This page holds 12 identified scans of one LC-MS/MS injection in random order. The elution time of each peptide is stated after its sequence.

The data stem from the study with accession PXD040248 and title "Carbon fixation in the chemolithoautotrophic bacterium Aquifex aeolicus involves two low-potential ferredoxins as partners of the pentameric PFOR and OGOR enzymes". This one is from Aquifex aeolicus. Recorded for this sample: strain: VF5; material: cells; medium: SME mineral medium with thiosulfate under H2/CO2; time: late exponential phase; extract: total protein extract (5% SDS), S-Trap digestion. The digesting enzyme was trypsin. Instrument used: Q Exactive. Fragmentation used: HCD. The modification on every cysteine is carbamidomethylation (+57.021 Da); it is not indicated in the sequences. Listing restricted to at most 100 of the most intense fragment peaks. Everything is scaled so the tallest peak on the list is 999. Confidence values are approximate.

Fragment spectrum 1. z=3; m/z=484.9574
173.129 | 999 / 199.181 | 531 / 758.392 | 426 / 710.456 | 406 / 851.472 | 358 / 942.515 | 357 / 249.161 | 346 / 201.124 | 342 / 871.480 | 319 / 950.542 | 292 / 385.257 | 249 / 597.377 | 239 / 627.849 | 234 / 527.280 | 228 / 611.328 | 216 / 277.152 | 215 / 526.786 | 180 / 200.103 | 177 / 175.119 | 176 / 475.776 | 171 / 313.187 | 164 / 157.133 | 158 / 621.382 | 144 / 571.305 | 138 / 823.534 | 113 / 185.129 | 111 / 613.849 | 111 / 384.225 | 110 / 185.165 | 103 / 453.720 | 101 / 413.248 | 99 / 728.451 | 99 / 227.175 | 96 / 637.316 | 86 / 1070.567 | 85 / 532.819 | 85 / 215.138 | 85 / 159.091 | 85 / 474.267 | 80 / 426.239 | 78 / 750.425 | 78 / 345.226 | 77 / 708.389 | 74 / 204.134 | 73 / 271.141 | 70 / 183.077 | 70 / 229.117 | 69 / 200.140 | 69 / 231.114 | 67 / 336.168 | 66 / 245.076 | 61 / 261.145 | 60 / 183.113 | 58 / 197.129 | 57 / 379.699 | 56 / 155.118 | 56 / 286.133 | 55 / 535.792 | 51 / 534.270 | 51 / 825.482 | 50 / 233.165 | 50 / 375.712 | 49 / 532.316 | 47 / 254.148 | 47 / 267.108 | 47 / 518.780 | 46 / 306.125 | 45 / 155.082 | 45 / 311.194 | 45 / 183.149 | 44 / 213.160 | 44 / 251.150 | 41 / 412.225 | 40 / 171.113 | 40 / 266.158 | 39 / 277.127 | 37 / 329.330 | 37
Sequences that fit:
#1 LIYIVTEHVPIR, probability 99%
Assigned peaks:
- y1, 175.119
- a2, 199.181
- b2, 227.175
- y5^2, 311.194
- y6^2, 375.712
- y3, 385.257
- y7^2, 426.239
- y8^2, 475.776
- y9^2, 532.316
- y10^2, 613.849
- y5, 621.382
- y6, 750.425
- y7, 851.472
- y8, 950.542
RT (min): 111.7

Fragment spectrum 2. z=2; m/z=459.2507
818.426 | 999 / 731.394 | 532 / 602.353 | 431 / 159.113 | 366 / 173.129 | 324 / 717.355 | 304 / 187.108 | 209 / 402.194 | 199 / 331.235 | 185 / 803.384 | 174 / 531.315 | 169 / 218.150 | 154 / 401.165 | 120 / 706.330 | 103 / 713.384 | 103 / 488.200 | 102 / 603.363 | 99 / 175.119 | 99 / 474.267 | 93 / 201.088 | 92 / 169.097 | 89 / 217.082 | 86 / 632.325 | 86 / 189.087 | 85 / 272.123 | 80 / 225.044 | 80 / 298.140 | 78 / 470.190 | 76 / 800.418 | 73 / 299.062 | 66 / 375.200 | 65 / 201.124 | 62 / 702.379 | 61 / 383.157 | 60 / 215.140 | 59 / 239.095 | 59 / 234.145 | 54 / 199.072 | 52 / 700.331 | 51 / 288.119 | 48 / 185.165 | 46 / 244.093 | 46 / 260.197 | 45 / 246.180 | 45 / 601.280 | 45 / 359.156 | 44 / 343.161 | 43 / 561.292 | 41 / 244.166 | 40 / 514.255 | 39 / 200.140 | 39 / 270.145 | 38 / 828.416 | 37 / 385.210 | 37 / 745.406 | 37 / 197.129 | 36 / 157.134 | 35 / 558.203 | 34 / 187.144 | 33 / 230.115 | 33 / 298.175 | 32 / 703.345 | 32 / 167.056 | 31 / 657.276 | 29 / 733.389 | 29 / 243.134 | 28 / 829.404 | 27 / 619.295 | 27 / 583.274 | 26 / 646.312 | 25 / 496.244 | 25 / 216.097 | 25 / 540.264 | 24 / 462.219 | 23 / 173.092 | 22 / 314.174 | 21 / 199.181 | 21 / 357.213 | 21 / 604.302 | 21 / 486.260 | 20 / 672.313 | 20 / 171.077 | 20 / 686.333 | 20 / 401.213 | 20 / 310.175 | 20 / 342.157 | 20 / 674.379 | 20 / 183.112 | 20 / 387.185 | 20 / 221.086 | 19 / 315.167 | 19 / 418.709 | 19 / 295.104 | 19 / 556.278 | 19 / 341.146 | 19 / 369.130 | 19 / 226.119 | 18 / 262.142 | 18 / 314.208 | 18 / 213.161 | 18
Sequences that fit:
#1 VSEAAEIAK, probability 99%
Assigned peaks:
- a2, 159.113
- b2-H2O, 169.097
- int(EA-CO), 173.092
- b2, 187.108
- int(SE-CO), 189.087
- int(SE-H2O), 199.072
- y2-H2O, 200.140
- int(EA), 201.088
- y2-NH3, 201.124
- int(EI-CO), 215.140
- int(SE), 217.082
- y2, 218.150
- int(EI), 243.134
- int(EAA), 272.123
- int(SEA), 288.119
- b3-H2O, 298.140
- int(AEI), 314.174
- y3-NH3, 314.208
- y3, 331.235
- int(SEAA), 359.156
- int(AAEI), 385.210
- b4, 387.185
- int(EAAE), 401.165
- y5, 531.315
- y6, 602.353
- y7-H2O, 713.384
- y7, 731.394
- y8-H2O, 800.418
- y8, 818.426
RT (min): 22.5

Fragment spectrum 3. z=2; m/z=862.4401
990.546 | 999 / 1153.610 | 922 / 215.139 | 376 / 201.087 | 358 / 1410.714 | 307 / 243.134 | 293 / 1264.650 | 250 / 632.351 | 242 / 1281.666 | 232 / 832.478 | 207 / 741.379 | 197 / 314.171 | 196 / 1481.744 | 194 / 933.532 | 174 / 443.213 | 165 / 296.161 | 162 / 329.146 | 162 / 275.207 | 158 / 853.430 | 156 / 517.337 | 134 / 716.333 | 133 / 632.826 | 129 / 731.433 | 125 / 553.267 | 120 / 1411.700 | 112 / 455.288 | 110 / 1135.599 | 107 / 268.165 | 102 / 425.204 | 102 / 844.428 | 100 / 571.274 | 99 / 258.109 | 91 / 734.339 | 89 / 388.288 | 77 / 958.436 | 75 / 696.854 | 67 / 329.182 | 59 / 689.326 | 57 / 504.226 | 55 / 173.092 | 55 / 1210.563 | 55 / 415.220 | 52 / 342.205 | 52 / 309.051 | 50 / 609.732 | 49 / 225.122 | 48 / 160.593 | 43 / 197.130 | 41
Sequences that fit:
#1 ELAEQYGTTVDEIKK, probability 99%
Assigned peaks:
- int(AE-CO), 173.092
- int(AE), 201.087
- a2, 215.139
- b2-H2O, 225.122
- b2, 243.134
- int(EQ), 258.109
- y2, 275.207
- b3-H2O, 296.161
- b3, 314.171
- int(AEQ), 329.146
- y3, 388.288
- a4, 415.220
- b4-H2O, 425.204
- b4, 443.213
- y4, 517.337
- b5-H2O, 553.267
- b5, 571.274
- y5, 632.351
- y11-NH3^2, 632.826
- y12-H2O^2, 696.854
- b6-H2O, 716.333
- y6, 731.433
- b6, 734.339
- y13^2, 741.379
- y7, 832.478
- precursor-H2O^2, 853.430
- y8, 933.532
- y9, 990.546
- y10-H2O, 1135.599
- y10, 1153.610
- y11-NH3, 1264.650
- y11, 1281.666
- y12, 1410.714
- y13, 1481.744
RT (min): 73.9

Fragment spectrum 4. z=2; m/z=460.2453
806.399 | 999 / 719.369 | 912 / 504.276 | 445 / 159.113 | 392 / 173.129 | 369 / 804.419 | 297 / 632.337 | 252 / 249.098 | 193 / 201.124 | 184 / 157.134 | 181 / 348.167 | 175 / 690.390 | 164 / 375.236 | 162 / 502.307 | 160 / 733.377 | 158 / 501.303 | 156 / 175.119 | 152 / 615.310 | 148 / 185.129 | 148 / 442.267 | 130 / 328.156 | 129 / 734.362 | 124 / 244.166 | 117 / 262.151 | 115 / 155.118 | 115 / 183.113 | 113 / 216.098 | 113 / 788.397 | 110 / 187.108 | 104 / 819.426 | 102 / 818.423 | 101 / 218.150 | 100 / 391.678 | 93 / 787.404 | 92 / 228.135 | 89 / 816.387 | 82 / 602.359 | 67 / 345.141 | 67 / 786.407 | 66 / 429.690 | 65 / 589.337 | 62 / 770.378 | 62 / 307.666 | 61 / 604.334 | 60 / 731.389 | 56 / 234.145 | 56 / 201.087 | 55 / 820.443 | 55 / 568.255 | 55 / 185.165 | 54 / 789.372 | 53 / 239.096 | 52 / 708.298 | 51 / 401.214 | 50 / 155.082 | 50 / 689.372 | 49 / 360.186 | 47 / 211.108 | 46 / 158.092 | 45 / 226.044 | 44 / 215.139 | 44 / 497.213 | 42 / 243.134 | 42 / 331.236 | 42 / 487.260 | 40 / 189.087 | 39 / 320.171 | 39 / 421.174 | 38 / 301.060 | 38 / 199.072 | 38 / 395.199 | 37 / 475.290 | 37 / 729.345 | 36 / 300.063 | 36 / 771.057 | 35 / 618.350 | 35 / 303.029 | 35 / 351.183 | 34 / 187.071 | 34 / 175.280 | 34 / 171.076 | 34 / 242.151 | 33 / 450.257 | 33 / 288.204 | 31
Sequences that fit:
#1 LSSQELSR, probability 99%
Assigned peaks:
- y1-NH3, 158.092
- a2, 173.129
- y1, 175.119
- b2-H2O, 183.113
- b2, 201.124
- int(EL-CO), 215.139
- int(SQ), 216.098
- int(EL), 243.134
- y2, 262.151
- y5-H2O^2, 307.666
- int(SQE), 345.141
- y6-H2O^2, 351.183
- y6^2, 360.186
- y3, 375.236
- y4, 504.276
- y5-NH3, 615.310
- y5, 632.337
- y6, 719.369
- y7-H2O, 788.397
- y7-NH3, 789.372
- y7, 806.399
RT (min): 26.2

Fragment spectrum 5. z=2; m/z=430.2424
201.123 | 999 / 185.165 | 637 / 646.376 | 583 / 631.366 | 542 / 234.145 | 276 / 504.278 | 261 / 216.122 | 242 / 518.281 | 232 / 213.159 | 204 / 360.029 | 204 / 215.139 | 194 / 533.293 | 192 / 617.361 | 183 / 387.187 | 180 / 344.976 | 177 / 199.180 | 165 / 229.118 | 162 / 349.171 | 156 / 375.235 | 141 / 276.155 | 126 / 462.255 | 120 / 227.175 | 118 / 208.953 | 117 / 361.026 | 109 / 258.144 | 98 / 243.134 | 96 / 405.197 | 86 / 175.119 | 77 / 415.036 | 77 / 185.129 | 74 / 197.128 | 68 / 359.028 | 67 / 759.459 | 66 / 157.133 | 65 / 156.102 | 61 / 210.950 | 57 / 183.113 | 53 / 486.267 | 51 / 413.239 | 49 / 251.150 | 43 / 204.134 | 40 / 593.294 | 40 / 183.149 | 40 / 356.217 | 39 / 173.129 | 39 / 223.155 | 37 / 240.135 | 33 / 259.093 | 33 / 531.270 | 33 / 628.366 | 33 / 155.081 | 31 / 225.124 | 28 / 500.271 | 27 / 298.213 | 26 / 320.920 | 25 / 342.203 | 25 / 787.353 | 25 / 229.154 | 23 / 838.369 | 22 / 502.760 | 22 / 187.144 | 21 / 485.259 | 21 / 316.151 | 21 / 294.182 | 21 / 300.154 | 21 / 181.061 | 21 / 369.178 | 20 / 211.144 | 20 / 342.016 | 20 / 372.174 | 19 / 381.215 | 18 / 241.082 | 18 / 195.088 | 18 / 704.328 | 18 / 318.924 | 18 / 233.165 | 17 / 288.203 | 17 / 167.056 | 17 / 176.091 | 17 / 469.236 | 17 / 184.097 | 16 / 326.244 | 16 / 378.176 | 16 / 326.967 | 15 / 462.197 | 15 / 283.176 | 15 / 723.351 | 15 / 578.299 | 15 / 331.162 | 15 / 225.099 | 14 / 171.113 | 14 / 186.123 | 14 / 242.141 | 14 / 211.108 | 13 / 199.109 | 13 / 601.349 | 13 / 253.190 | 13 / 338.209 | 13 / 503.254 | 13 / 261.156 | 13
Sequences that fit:
#1 DILLEEK, probability 98%
Assigned peaks:
- a2, 201.123
- b2-H2O, 211.108
- b2, 229.118
- y2-H2O, 258.144
- y2, 276.155
- int(LLE-H2O), 338.209
- b3, 342.203
- int(LLE), 356.217
- int(LEE), 372.174
- y3-H2O, 387.187
- y3, 405.197
- int(LLEE), 485.259
- y4-H2O, 500.271
- y4, 518.281
- y5, 631.366
Likely interfering peptide: VILAIDSK [z=2] - b2 213.159, y2 234.145, b3 326.244, y3 349.171, y4 462.255, y5 533.293, y6 646.376, y7 759.459
RT (min): 61.7

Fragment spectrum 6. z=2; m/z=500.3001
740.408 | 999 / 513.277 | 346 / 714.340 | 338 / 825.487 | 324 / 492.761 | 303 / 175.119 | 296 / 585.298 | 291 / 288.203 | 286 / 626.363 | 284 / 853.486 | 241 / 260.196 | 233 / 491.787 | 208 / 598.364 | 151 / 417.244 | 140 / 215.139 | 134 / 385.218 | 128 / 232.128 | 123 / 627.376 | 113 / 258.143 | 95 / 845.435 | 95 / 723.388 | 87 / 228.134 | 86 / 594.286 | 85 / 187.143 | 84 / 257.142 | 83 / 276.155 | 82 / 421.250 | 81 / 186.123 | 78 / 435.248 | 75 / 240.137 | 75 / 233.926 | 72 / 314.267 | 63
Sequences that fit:
#1 REVQLNIK, probability 98%
Assigned peaks:
- int(VQ), 228.134
- b4^2, 257.142
- y2, 260.196
- b3, 385.218
- precursor-NH3^2, 491.787
- b4, 513.277
- a5, 598.364
- b5, 626.363
- b6, 740.408
- y7-H2O, 825.487
- b7, 853.486
Likely interfering peptide: RAEIDELR [z=2] - y1 175.119, y2 288.203, y3 417.244, b5 585.298, b6 714.340, y7 845.435
RT (min): 34.2

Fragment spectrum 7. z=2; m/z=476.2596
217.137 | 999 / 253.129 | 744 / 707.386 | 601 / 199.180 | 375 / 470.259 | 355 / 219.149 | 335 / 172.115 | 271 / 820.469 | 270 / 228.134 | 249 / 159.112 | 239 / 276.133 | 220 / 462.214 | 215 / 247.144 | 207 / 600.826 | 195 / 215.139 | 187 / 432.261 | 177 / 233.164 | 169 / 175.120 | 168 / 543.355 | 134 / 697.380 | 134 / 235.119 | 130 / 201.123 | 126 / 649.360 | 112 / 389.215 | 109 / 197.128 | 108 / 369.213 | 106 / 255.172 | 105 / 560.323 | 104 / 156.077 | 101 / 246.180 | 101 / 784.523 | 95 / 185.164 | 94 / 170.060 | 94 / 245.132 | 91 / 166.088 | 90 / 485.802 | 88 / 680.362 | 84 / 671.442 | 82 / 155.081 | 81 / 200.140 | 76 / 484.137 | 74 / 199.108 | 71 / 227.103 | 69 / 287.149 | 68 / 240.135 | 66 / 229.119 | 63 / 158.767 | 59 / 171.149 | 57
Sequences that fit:
#1 MLFQWVK, probability 99%
Assigned peaks:
- a2, 217.137
- b2, 245.132
- y2, 246.180
- int(LFQ), 389.215
- y3, 432.261
- int(FQW), 462.214
- y4, 560.323
- y5, 707.386
- y6, 820.469
RT (min): 119.2

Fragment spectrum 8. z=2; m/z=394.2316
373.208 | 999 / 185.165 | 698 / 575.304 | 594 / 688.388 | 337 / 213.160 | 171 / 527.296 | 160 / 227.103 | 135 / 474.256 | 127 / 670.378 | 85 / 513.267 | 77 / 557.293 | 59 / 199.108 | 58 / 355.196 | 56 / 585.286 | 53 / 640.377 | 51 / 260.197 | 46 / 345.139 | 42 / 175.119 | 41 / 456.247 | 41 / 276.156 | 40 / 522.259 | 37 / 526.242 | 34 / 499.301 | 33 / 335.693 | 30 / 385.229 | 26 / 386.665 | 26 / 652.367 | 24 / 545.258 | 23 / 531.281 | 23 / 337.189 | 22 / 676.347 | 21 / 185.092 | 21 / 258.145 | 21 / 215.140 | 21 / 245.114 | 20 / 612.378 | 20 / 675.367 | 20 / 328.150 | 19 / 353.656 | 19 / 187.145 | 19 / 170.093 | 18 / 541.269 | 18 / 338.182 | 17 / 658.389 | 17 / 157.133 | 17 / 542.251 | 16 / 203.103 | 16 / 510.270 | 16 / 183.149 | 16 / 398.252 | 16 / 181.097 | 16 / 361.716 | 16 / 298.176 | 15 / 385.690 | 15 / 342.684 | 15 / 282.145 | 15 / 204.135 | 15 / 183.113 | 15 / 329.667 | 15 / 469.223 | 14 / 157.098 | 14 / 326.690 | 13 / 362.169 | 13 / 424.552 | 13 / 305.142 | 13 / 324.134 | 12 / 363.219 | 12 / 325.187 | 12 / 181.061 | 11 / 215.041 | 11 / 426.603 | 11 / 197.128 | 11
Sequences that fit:
#1 VLTTPEK, probability 99%
Assigned peaks:
- int(TP-H2O), 181.097
- int(TT-H2O), 185.092
- a2, 185.165
- int(LT-CO), 187.145
- int(LT-H2O), 197.128
- int(TP), 199.108
- int(TT), 203.103
- b2, 213.160
- int(LT), 215.140
- int(PE), 227.103
- y2-H2O, 258.145
- y2, 276.156
- int(TPE), 328.150
- y6-H2O^2, 335.693
- y3-H2O, 355.196
- y3, 373.208
- precursor-H2O^2, 385.229
- y4-H2O, 456.247
- y4, 474.256
- y5-H2O, 557.293
- y5, 575.304
- y6-H2O, 670.378
- y6, 688.388
RT (min): 16.6

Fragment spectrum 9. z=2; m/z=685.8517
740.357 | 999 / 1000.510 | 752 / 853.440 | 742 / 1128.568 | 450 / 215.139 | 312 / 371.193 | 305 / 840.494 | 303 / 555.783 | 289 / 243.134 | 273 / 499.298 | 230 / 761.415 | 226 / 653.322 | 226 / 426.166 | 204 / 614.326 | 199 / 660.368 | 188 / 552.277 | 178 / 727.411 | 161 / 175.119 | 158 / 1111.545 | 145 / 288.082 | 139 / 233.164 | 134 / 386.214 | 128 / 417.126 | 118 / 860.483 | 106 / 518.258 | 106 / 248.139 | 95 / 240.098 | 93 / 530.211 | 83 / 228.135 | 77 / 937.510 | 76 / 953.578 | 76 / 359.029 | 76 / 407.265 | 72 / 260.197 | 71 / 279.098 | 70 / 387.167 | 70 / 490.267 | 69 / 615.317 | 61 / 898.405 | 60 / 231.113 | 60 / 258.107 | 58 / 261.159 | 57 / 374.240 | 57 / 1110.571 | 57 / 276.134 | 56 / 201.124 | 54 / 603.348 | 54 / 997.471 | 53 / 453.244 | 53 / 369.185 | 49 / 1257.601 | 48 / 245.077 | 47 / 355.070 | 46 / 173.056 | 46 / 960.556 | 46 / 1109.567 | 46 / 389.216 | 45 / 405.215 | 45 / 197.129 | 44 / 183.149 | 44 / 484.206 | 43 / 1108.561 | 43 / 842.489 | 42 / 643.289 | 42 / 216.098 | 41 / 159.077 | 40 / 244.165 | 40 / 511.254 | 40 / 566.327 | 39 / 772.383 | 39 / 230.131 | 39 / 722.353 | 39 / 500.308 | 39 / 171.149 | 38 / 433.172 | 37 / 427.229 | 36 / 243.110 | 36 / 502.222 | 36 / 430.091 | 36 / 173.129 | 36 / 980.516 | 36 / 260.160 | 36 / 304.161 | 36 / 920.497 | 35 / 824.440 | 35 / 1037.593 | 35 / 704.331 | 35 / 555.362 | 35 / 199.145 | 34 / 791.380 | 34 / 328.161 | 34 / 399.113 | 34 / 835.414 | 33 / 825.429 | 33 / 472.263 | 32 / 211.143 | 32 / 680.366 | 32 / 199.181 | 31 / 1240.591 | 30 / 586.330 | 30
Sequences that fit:
#1 LEQFLSTFTER, probability 99%
Assigned peaks:
- int(LS-CO), 173.129
- y1, 175.119
- int(LS), 201.124
- a2, 215.139
- int(FL-CO), 233.164
- int(EQ-H2O), 240.098
- b2, 243.134
- int(QF-CO), 248.139
- int(EQ), 258.107
- int(FL), 261.159
- int(QF), 276.134
- y2, 304.161
- b3, 371.193
- int(QFL), 389.216
- y7^2, 427.229
- a4, 490.267
- b4, 518.258
- y4, 552.277
- y9-H2O^2, 555.783
- y5, 653.322
- y6-H2O, 722.353
- y6, 740.357
- y7, 853.440
- y8, 1000.510
- y9-NH3, 1111.545
- y9, 1128.568
- y10-NH3, 1240.591
- y10, 1257.601
RT (min): 120.1

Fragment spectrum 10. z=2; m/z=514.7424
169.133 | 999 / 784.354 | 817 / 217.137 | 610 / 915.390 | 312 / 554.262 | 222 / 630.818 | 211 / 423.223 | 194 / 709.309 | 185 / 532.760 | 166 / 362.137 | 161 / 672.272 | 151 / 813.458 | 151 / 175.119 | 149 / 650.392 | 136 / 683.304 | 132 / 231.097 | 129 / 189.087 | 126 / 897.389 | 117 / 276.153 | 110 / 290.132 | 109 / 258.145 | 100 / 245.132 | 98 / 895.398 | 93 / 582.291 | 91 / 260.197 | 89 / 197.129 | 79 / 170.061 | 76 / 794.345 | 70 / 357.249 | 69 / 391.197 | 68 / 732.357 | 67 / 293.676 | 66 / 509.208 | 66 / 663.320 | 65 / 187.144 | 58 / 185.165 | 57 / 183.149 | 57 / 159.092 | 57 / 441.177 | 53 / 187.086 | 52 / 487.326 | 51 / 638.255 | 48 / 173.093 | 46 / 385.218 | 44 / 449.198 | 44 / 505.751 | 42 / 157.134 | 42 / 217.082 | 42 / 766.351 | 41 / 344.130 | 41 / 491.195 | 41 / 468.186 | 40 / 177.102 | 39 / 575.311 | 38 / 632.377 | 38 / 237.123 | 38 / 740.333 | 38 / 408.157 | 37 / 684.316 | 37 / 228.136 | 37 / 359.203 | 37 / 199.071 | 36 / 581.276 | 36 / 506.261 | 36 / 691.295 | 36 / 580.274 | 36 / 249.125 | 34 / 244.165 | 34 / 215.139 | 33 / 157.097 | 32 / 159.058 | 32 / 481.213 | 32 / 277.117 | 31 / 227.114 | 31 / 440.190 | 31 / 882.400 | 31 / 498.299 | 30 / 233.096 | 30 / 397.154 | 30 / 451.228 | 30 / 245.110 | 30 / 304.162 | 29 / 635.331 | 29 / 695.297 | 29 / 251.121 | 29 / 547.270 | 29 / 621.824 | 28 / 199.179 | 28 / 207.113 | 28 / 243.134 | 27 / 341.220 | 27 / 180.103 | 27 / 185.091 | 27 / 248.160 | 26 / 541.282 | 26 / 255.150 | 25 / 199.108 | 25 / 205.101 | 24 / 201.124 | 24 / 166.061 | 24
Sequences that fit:
#1 LMTEMFEK, probability 99%
Assigned peaks:
- a2, 217.137
- b2, 245.132
- y2-H2O, 258.145
- y2, 276.153
- int(MTE), 362.137
- int(EMF), 408.157
- y3, 423.223
- y7-H2O^2, 449.198
- int(TEMF), 509.208
- y4, 554.262
- y5, 683.304
- y6-H2O, 766.351
- y6, 784.354
- y7-H2O, 897.389
- y7, 915.390
RT (min): 84.2

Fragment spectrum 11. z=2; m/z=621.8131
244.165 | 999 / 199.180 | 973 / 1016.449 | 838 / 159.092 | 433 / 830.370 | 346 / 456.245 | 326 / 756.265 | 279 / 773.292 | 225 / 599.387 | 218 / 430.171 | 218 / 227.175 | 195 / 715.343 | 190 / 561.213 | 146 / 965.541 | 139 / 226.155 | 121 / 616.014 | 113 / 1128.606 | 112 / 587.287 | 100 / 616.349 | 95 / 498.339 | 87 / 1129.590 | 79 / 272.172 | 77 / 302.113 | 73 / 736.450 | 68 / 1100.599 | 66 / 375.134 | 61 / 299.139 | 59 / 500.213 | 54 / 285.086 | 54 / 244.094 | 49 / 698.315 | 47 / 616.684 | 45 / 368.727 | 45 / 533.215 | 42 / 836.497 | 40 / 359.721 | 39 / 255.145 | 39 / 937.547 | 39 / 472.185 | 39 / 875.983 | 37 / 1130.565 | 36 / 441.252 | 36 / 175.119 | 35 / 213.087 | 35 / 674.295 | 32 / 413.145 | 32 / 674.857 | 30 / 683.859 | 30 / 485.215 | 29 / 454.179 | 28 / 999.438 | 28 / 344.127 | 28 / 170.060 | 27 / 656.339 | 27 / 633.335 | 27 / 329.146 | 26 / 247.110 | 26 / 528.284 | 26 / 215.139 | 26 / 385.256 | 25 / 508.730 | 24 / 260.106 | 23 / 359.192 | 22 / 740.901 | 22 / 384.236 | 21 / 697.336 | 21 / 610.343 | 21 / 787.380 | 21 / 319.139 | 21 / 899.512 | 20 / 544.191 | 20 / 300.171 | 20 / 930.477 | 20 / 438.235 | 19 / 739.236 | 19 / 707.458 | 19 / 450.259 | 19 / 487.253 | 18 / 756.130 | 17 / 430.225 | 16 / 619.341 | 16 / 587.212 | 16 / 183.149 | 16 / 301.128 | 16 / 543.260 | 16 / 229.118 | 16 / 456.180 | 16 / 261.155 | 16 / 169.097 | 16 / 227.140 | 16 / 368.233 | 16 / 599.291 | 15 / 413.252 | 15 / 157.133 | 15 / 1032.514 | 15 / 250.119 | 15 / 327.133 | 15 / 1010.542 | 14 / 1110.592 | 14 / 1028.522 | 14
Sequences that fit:
#1 LIWDQMPDPK, probability 99%
Assigned peaks:
- imm(W), 159.092
- a2, 199.180
- int(PD), 213.087
- y2-H2O, 226.155
- y2-NH3, 227.140
- b2, 227.175
- int(DQ), 244.094
- y2, 244.165
- int(QM), 260.106
- int(IW), 300.171
- int(WD), 302.113
- int(MPD), 344.127
- y3, 359.192
- int(DQM), 375.134
- a3, 385.256
- b3, 413.252
- int(WDQ), 430.171
- y4-H2O, 438.235
- y4, 456.245
- int(DQMP), 472.185
- y8-NH3^2, 500.213
- y8^2, 508.730
- b4, 528.284
- int(WDQM), 561.213
- y5, 587.287
- b5, 656.339
- y6-H2O, 697.336
- y6-NH3, 698.315
- y6, 715.343
- b6, 787.380
- y7, 830.370
- y8, 1016.449
Likely interfering peptide: LGGRPILEEYHTLIPR [z=3] - y1 175.119, y2 272.172, b4 384.236, y4 498.339, y5 599.387, b7 707.458, y6 736.450, b8 836.497, y7 899.512, b9 965.541, b10 1128.606
RT (min): 112.5

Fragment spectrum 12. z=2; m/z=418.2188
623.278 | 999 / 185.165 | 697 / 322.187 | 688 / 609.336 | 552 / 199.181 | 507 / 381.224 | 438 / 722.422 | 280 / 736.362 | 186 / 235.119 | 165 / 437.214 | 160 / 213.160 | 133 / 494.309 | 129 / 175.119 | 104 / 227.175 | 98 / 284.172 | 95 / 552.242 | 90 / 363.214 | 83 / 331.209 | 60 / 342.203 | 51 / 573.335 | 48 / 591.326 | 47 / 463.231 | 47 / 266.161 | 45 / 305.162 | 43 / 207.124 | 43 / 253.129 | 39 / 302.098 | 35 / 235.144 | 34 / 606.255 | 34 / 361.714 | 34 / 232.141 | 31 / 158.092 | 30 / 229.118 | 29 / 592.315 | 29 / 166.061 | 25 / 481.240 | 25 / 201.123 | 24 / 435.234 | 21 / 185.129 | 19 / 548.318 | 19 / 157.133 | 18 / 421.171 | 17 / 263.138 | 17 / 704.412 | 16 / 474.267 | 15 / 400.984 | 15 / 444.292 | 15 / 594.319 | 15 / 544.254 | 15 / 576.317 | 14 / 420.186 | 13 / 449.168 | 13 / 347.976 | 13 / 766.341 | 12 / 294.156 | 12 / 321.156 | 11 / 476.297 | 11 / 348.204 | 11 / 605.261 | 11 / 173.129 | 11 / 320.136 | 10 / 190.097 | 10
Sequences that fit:
#1 VIADDFR, probability 99%
Assigned peaks:
- int(IA-CO), 157.133
- y1-NH3, 158.092
- y1, 175.119
- int(IA), 185.129
- a2, 185.165
- b2, 213.160
- int(ADD), 302.098
- y2-NH3, 305.162
- y2, 322.187
- y3-NH3, 420.186
- y3, 437.214
- int(ADDF), 449.168
- y4, 552.242
- y5-NH3, 606.255
- y5, 623.278
- y6, 736.362
Likely interfering peptide: LLDLPHK [z=2] - b2 227.175, y2 284.172, b3 342.203, y3 381.224, y4 494.309, y5 609.336, y6 722.422
RT (min): 51.0